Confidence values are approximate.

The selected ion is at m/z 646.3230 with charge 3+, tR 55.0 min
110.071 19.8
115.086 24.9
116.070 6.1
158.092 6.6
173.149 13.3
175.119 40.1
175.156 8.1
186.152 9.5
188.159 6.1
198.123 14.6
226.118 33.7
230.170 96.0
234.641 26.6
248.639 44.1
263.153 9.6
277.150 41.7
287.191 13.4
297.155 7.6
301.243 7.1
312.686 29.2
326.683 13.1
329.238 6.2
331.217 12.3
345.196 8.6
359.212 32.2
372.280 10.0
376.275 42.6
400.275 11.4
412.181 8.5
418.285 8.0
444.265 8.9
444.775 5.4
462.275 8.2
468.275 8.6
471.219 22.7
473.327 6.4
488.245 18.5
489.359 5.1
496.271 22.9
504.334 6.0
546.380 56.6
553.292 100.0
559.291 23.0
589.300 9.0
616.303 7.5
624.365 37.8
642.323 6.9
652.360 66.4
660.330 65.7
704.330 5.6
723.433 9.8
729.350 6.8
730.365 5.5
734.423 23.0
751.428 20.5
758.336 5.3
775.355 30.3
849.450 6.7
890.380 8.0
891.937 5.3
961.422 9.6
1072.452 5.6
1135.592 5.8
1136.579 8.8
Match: (+229.16)-EHGVVPQADN(+0.98)ATPSER, probability 0.99
PTMs: a TMT 6/10/11-plex tag on the N-terminus and deamidation on N10; Molecular formula: C78[13C]4H130N23[15N]O30; Share of listed intensity explained: 65%; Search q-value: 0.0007; Source protein: DnaJ homolog subfamily C member 2 (DNAJC2, Q99543); Location: 528-543; Organism: Homo sapiens; Order taken from the database: P6-Q7, A11-T12, P13-E15
Marked peaks:
110.071 19.8 "imm H"
115.086 24.9 "n/a"
116.070 6.1 "n/a"
158.092 6.6 "y1-NH3"
173.149 13.3 "n/a"
175.119 40.1 "y1"
175.156 8.1 "n/a"
186.152 9.5 "n/a"
188.159 6.1 "n/a"
198.123 14.6 "internal PQ-CO"
226.118 33.7 "internal PQ"
230.170 96.0 "tag ion"
234.641 26.6 "n/a"
248.639 44.1 "b2^2"
263.153 9.6 "n/a"
277.150 41.7 "b3^2"
287.191 13.4 "n/a"
297.155 7.6 "internal PQA"
301.243 7.1 "n/a"
312.686 29.2 "n/a"
326.683 13.1 "b4^2"
329.238 6.2 "n/a"
331.217 12.3 "a1"
345.196 8.6 "n/a"
359.212 32.2 "b1"
372.280 10.0 "n/a"
376.275 42.6 "n/a"
400.275 11.4 "n/a"
412.181 8.5 "internal PQAD"
418.285 8.0 "n/a"
444.265 8.9 "n/a"
444.775 5.4 "n/a"
462.275 8.2 "n/a"
468.275 8.6 "a2"
471.219 22.7 "y4-NH3"
473.327 6.4 "n/a"
488.245 18.5 "y4"
489.359 5.1 "n/a"
496.271 22.9 "b2"
504.334 6.0 "n/a"
546.380 56.6 "n/a"
553.292 100.0 "b3"
559.291 23.0 "n/a"
589.300 9.0 "n/a"
616.303 7.5 "n/a"
624.365 37.8 "a4"
642.323 6.9 "y6-H2O"
652.360 66.4 "b4"
660.330 65.7 "y6"
704.330 5.6 "n/a"
723.433 9.8 "a5"
729.350 6.8 "n/a"
730.365 5.5 "n/a"
734.423 23.0 "n/a"
751.428 20.5 "b5"
758.336 5.3 "y7-NH3"
775.355 30.3 "y7"
849.450 6.7 "n/a"
890.380 8.0 "y8"
891.937 5.3 "n/a"
961.422 9.6 "y9"
1072.452 5.6 "y10-NH3"
1135.592 5.8 "n/a"
1136.579 8.8 "n/a"

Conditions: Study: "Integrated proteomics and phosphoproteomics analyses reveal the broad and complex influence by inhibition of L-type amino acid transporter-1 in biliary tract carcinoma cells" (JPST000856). The sample was prepared from Homo sapiens. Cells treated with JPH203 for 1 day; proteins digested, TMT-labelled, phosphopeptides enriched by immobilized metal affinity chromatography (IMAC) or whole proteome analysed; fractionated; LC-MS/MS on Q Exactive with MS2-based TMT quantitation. The sample: strain: KKU-055; material: biliary tract cancer cells; extract: whole proteome. Protease for the digest: trypsin. Instrument: Q Exactive.